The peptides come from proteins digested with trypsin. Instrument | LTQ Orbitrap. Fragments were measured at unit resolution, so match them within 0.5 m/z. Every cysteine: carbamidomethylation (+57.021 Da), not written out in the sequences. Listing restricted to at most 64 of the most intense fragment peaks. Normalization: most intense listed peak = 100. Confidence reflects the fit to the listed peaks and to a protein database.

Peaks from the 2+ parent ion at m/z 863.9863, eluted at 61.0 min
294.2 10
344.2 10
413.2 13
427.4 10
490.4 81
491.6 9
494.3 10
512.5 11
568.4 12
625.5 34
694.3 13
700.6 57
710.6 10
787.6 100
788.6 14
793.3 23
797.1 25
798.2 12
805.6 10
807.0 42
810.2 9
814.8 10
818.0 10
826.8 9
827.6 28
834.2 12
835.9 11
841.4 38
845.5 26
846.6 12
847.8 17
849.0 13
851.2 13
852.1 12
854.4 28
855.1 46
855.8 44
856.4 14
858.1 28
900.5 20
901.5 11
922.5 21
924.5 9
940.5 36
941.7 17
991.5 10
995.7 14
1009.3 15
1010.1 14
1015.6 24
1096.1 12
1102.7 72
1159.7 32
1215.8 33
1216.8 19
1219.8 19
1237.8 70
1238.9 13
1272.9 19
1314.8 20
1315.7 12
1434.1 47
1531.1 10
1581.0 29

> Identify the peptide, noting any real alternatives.
VPTDVLSDISPIPVFK
How sure: 0.99

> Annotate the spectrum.
294.2: y2, 413.2: b4, 490.4: y4, 491.6: y4 13C, 494.3: b5-H2O, 512.5: b5, 625.5: b6, 694.3: b7-H2O, 700.6: y6, 787.6: y7, 788.6: y7 13C, 814.8: y15²⁺, 827.6: b8, 855.1: precursor-H2O²⁺, 900.5: y8, 901.5: y8 13C, 922.5: b9-H2O, 940.5: b9, 941.7: b9 13C, 1015.6: y9, 1102.7: y10, 1215.8: y11, 1216.8: y11 13C, 1219.8: b12-H2O, 1237.8: b12, 1238.9: b12 13C, 1314.8: y12, 1315.7: y12 13C, 1434.1: b14, 1531.1: y14, 1581.0: b15

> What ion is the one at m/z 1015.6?
m/z 1015.6 is labelled y9, which refers to the last 9 residues (DISPIPVFK), charge 1+.

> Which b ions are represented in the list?
b4, b5, b6, b8, b9, b12, b14 and b15.